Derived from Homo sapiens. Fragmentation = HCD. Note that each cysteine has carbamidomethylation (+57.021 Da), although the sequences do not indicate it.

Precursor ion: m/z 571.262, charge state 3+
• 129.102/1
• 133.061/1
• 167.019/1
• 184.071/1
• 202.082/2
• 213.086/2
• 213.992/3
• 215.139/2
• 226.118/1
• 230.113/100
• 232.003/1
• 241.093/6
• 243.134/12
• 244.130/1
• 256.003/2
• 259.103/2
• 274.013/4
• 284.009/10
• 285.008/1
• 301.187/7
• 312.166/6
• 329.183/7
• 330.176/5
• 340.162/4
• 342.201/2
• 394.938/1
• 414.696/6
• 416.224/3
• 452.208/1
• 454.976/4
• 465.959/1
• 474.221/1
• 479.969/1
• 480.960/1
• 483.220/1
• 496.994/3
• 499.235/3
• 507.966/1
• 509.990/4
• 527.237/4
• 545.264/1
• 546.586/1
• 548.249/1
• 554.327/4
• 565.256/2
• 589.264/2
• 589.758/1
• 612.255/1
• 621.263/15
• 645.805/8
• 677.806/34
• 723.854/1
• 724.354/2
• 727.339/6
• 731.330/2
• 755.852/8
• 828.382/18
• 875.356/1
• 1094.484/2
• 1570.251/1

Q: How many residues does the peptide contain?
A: Its length is 17 residues.

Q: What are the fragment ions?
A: y4 = 416.224; y5 +E = 545.264; y7 +GE = 731.330; y8 +P = 828.382; y8++ = 414.696; y9++ +H = 483.220; y10 +E = 1094.484; y11++ +M(ox) = 621.263; y12++ +I = 677.806; y13++ +V = 727.339; y14++ +G = 755.852; b3 +GGS = 202.082; b4 +G = 259.103; y3-NH3 = 312.166; y9-H2O++ = 474.221; y11-CH4SO++ = 589.264; y11-H2O++ = 612.255; y12-CH4SO++ = 645.805; y14-CH4SO++ = 723.854; b3-H2O = 184.071; b4-H2O = 241.093; b5-H2O = 340.162; precursor-H2O+++ = 565.256; internal SGV-H2O = 226.118; internal SGV = 244.130; y14-CH4SO++ M+1 = 724.354

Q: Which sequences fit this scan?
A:
- GGSGVIM(ox)EHPGEESPGR: 0.99

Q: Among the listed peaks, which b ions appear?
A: b3 and b4.

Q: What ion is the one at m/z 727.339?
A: That peak, m/z 727.339, is y13++: the last 13 residues (VIMEHPGEESPGR), charge 2+.

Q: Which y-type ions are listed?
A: y4, y5, y7, y8, y9, y10, y11, y12, y13 and y14.